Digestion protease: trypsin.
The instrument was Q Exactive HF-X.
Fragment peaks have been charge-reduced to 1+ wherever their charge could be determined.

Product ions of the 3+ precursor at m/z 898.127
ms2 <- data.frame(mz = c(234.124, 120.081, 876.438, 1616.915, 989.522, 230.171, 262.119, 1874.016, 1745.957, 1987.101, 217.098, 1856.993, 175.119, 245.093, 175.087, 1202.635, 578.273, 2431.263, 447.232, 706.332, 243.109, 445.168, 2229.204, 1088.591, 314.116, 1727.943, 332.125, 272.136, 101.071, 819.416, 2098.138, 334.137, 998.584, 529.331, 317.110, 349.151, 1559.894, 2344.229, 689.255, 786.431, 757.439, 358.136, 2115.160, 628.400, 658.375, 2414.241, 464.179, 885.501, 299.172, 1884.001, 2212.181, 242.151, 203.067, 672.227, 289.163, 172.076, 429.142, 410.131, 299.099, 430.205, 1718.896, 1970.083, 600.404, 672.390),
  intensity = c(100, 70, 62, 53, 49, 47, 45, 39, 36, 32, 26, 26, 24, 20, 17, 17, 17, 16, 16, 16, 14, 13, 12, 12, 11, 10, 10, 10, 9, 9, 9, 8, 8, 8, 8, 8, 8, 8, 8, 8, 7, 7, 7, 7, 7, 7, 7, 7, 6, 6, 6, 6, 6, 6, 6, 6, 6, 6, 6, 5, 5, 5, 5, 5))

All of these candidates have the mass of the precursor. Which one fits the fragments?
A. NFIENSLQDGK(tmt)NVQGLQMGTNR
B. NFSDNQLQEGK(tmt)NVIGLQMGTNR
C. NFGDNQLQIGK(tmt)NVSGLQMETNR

NFSDNQLQEGK(tmt)NVIGLQMGTNR, listed as B. A count of matched b and y ions gives 9 for A, 22 for B and 4 for C.

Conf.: confident
Fragment annotation:
m/z 234.12: a2
m/z 120.08: imm F
m/z 876.44: y8
m/z 1616.92: y13
m/z 989.52: y9
m/z 230.17: cleaved tag
m/z 262.12: b2
m/z 1874.02: y15
m/z 1745.96: y14
m/z 1987.10: y16
m/z 1856.99: y15-17
m/z 175.12: y1
m/z 245.09: b2-17
m/z 1202.64: y11
m/z 578.27: y5
m/z 2431.26: y20
m/z 447.23: y4
m/z 706.33: y6
m/z 243.11: internal NQ
m/z 445.17: internal SDNQ
m/z 2229.20: y18
m/z 1088.59: y10
m/z 1727.94: y14-18
m/z 332.13: b3-17
m/z 272.14: y2-17
m/z 101.07: imm Q
m/z 819.42: y7
m/z 2098.14: y17-17
m/z 529.33: internal GK(tmt)N
m/z 317.11: internal SDN
m/z 349.15: b3
m/z 1559.89: y12
m/z 2344.23: y19
m/z 689.26: b6-17
m/z 358.14: internal DNQ
m/z 2115.16: y17
m/z 628.40: internal GK(tmt)NV
m/z 658.38: internal EGK(tmt)N
m/z 2414.24: y20-17
m/z 464.18: b4
m/z 299.17: internal GLQ
m/z 2212.18: y18-17
m/z 242.15: internal QL
m/z 203.07: internal SD
m/z 289.16: y2
m/z 299.10: internal SDN-18
m/z 430.21: y4-17
m/z 1970.08: y16-17
m/z 672.39: internal QEGK(tmt)